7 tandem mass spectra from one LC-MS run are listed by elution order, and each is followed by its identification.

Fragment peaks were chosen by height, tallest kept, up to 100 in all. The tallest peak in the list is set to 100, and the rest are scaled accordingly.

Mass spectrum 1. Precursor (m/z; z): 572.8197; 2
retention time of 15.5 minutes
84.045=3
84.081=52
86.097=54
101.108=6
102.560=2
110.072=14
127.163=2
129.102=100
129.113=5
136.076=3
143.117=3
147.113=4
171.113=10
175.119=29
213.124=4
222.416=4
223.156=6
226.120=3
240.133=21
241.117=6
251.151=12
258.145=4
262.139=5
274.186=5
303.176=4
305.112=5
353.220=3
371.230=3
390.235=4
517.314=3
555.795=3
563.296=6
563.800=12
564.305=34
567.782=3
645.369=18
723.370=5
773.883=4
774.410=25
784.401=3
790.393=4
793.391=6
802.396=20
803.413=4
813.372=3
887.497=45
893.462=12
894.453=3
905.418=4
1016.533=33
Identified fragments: Imm-L/I at 86.097, Imm-K-NH3 at 84.081, y(7) at 887.497, precursor-NH3++ at 564.305, y(8) at 1016.533, y(1) at 175.119, y(6) at 774.410, b(2)-H2O at 240.133, y(5) at 645.369, b(2)-NH3 at 241.117, a(1) at 101.108, Imm-R at 129.113, y(2) at 303.176, b(2) at 258.145, b(3)-H2O at 353.220, y(4) at 517.314, Imm-E-H2O at 84.045, b(3) at 371.230
Proposed peptide: KELEQTIQR
Confidence: near certain, 99%
Next best: none
Intensity explained: 55%

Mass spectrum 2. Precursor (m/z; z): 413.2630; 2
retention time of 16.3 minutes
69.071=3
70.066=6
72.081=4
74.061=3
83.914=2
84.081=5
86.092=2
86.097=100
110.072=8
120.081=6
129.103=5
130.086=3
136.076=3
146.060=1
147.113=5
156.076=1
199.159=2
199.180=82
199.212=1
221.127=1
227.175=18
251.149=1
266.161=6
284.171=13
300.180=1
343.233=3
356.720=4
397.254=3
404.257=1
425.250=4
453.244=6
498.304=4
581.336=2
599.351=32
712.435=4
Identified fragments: Imm-L/I at 86.097, a(2) at 199.180, y(5) at 599.351, b(2) at 227.175, y(2) at 284.171, Imm-H at 110.072, int TTLH at 453.244, y(2)-H2O at 266.161, y(1) at 147.113, Imm-K-NH3 at 84.081, y(1)-H2O at 129.103, y(4) at 498.304, y(6) at 712.435, y(6)++ at 356.720, y(1)-NH3 at 130.086, y(3) at 397.254, Imm-T at 74.061, y(5)-H2O at 581.336, precursor-H2O++ at 404.257, y(5)++ at 300.180, int LH at 251.149
Proposed peptide: IITTLHK
Confidence: near certain, 99%
Next best: none
Intensity explained: 89%

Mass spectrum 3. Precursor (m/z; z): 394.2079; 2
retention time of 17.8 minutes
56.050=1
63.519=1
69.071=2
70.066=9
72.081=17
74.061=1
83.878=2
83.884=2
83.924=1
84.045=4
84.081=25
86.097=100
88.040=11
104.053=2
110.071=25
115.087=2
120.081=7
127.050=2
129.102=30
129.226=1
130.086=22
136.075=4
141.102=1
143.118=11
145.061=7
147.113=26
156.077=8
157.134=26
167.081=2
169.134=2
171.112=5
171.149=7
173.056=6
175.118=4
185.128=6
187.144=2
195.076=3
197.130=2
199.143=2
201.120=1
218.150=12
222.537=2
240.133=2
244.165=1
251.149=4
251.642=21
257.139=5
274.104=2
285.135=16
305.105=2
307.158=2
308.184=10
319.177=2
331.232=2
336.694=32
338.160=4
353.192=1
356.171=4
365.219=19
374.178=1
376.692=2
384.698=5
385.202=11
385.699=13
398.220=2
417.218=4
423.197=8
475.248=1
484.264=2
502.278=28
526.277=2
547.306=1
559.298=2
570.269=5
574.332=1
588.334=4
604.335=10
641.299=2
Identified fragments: Imm-L/I at 86.097, y(6)++ at 336.694, y(1)-H2O at 129.102, y(4) at 502.278, y(1) at 147.113, Imm-K-NH3 at 84.081, Imm-H at 110.071, y(1)-NH3 at 130.086, y(4)++ at 251.642, y(3) at 365.219, int HF at 285.135, precursor-NH3++ at 385.699, y(2) at 218.150, int GI-CO at 143.118, precursor-H2O++ at 385.202, a(1) at 88.040, y(5)++ at 308.184, b(4) at 423.197, Imm-F at 120.081, a(2) at 145.061, b(2) at 173.056, int HF-CO at 257.139, b(5) at 570.269, int GI at 171.112, int HFA at 356.171, int IH at 251.149, b(6) at 641.299, int IHF at 398.220, y(4)-H2O at 484.264, y(2)-NH3 at 201.120
Proposed peptide: DGIHFAK
Confidence: near certain, 99%
Next best: none
Intensity explained: 74%

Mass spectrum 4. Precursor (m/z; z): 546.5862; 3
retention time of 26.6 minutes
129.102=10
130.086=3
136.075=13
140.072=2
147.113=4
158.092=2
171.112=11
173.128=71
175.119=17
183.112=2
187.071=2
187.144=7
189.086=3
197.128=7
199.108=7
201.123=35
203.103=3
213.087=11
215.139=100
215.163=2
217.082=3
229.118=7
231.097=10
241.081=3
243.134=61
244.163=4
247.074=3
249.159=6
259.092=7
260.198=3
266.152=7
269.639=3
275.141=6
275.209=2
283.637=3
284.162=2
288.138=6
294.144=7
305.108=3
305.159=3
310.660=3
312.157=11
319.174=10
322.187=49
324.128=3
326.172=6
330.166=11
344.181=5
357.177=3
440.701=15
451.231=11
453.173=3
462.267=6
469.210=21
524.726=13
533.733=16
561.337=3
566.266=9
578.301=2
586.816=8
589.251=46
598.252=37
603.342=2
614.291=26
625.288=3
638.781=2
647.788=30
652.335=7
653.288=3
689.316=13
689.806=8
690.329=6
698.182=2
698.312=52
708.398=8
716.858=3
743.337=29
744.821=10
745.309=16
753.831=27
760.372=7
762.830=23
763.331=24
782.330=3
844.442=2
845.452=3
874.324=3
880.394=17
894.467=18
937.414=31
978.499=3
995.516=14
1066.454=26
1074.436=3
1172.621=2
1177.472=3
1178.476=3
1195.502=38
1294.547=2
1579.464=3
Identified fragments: a(2) at 215.139, int TV-CO at 173.128, b(2) at 243.134, y(11)++ at 698.312, y(2) at 322.187, y(9)-H2O++ at 589.251, y(9) at 1195.502, y(9)++ at 598.252, int TV at 201.123, y(7) at 937.414, y(10)++ at 647.788, y(5) at 743.337, y(12)-H2O++ at 753.831, y(8) at 1066.454, y(4) at 614.291, y(12)++ iso1 at 763.331, y(12)++ at 762.830, y(7)++ at 469.210, y(6) at 880.394, y(1) at 175.119, y(8)++ at 533.733, y(6)++ at 440.701, y(8)-H2O++ at 524.726, Imm-Y at 136.075, int ET-H2O at 213.087, int ETV-H2O at 312.157, y(3) at 451.231, int ETV at 330.166, int ET at 231.097, y(11)-NH3++ at 689.806, int EE at 259.092, int VE at 229.118, b(3)-H2O at 326.172, b(3) at 344.181, y(9)-NH3 at 1178.476, int EEGH at 453.173, int EE-H2O at 241.081, int ET-CO at 203.103, y(2)-NH3 at 305.159, int EGH at 324.128, int EG at 187.071, int TV-H2O at 183.112, y(1)-NH3 at 158.092, y(10)-H2O++ at 638.781
Proposed peptide: IETVEEGHEYEFR
Confidence: near certain, 99%
Next best: none
Intensity explained: 76%

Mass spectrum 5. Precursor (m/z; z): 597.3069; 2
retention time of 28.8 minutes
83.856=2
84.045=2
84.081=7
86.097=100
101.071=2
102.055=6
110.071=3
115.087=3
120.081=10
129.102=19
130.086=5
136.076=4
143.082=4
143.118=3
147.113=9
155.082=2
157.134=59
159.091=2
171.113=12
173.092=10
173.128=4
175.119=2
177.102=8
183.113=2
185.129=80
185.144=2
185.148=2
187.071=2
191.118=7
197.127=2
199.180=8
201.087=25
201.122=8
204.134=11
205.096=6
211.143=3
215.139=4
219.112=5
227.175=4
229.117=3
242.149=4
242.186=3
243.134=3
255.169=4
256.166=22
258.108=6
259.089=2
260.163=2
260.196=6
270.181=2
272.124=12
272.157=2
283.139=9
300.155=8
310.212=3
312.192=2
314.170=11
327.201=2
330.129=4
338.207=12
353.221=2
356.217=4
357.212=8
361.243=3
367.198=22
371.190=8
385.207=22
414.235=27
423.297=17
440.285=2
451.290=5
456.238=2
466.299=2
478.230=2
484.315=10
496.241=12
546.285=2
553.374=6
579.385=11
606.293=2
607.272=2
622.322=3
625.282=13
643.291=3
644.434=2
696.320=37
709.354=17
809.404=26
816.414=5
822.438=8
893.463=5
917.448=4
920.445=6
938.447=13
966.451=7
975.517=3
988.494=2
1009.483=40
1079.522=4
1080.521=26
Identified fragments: Imm-L/I at 86.097, b(2) at 185.129, a(2) at 157.134, y(9) at 1009.483, y(6) at 696.320, y(7) at 809.404, y(10) at 1080.521, int AE at 201.087, b(3) at 256.166, y(3) at 367.198, b(4) at 385.207, y(1)-H2O at 129.102, y(8) at 938.447, y(5) at 625.282, y(4) at 496.241, int AAE at 272.124, y(2) at 204.134, int AEI at 314.170, int AE-CO at 173.092, y(1) at 147.113, a(4) at 357.212, Imm-K-NH3 at 84.081, Imm-E at 102.055, y(1)-NH3 at 130.086, int AEE at 330.129, int AA at 143.082, Imm-Y at 136.076, int EI-CO at 215.139, int AA-CO at 115.087, int EI at 243.134, y(4)-H2O at 478.230, Imm-E-H2O at 84.045, y(5)-H2O at 607.272
Proposed peptide: IAAEIAEEYGK
Confidence: near certain, 99%
Next best: none
Intensity explained: 65%
Probable co-eluting peptide: LGEAISTC(cam)TLK [z=2] - b(2) at 171.113, y(2) at 260.196, b(3) at 300.155, y(3) at 361.243, b(4) at 371.190, y(5) at 622.322, y(6) at 709.354, y(7) at 822.438

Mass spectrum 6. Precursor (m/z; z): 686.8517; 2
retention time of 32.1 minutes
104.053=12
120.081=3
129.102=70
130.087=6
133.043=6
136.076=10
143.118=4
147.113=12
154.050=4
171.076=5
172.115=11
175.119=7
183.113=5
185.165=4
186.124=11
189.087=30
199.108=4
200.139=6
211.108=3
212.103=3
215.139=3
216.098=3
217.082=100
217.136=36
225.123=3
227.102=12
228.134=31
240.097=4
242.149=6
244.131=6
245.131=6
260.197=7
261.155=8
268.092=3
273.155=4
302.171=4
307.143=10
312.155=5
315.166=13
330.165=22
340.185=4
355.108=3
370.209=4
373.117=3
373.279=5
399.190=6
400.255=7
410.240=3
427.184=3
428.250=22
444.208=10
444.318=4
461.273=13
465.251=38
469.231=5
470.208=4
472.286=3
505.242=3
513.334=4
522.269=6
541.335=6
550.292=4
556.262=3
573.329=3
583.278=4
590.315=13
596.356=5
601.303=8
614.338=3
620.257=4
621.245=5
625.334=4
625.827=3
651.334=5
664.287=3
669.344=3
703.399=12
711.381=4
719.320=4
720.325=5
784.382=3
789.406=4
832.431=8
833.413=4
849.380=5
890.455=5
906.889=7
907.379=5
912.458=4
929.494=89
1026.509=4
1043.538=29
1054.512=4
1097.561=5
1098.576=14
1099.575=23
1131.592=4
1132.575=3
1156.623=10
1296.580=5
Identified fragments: b(2) at 217.082, y(8) at 929.494, y(1)-H2O at 129.102, y(8)++ at 465.251, int IN at 228.134, a(2) at 189.087, y(9) at 1043.538, b(3) at 330.165, y(5) at 590.315, int SLN at 315.166, y(4) at 461.273, y(1) at 147.113, y(6) at 703.399, int PE at 227.102, b(4) at 444.208, y(10) at 1156.623, y(2) at 261.155, int IN-CO at 200.139, y(9)++ at 522.269, y(1)-NH3 at 130.087, y(2)-NH3 at 244.131, int PEIE at 469.231, b(3)-H2O at 312.155, y(9)-NH3 at 1026.509, int PE-CO at 199.108, int PEI at 340.185, a(3) at 302.171, int PEIESL at 669.344, int NP at 212.103, int PEIES at 556.262, b(4)-NH3 at 427.184
Proposed peptide: SEINPEIESLNK
Confidence: near certain, 99%
Next best: none
Intensity explained: 58%

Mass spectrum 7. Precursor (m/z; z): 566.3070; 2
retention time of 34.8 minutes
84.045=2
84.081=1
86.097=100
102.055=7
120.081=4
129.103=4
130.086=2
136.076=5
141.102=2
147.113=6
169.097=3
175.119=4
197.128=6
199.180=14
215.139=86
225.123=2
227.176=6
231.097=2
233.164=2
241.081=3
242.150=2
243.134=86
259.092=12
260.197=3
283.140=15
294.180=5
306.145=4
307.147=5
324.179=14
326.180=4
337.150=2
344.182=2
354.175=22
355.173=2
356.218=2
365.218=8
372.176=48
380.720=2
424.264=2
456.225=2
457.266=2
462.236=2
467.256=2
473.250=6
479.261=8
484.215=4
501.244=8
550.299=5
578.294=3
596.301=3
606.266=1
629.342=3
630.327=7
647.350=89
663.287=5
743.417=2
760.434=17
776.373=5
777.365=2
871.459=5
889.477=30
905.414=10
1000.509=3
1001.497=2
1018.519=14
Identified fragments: Imm-L/I at 86.097, y(6) at 647.350, b(2) at 243.134, a(2) at 215.139, b(3) at 372.176, y(8) at 889.477, int PANA at 354.175, y(7) at 760.434, int PAN at 283.140, y(9) at 1018.519, y(6)++ at 324.179, int EE at 259.092, y(4) at 479.261, y(3) at 365.218, int PANAF at 501.244, y(6)-NH3 at 630.327, Imm-E at 102.055, y(1) at 147.113, y(2) at 294.180, y(8)-H2O at 871.459, y(5) at 550.299, y(1)-H2O at 129.103, Imm-F at 120.081, y(9)-H2O at 1000.509, int EE-H2O at 241.081, int PA at 169.097, y(1)-NH3 at 130.086, b(2)-H2O at 225.123, int EE-CO at 231.097, y(7)++ at 380.720, y(9)-NH3 at 1001.497, a(3) at 344.182, y(4)-NH3 at 462.236, int PA-CO at 141.102, Imm-E-H2O at 84.045, Imm-K-NH3 at 84.081
Proposed peptide: IEELPANAFK
Confidence: near certain, 99%
Next best: none
Intensity explained: 85%
Probable co-eluting peptide: IIELGNAMDR [z=2] - y(1) at 175.119, b(2) at 227.176, b(3) at 356.218, y(5) at 606.266, y(6) at 663.287, y(7) at 776.373, y(8) at 905.414

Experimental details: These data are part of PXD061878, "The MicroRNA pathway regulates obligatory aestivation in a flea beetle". Material from Psylliodes chrysocephalus was analysed. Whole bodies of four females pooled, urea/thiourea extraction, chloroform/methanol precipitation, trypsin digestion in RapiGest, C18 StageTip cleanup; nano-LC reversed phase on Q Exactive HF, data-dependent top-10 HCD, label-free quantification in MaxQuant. Recorded for this sample: material: whole body, adult females (pool of 4). Peptides were generated by digestion with trypsin. Peptides were fragmented with HCD.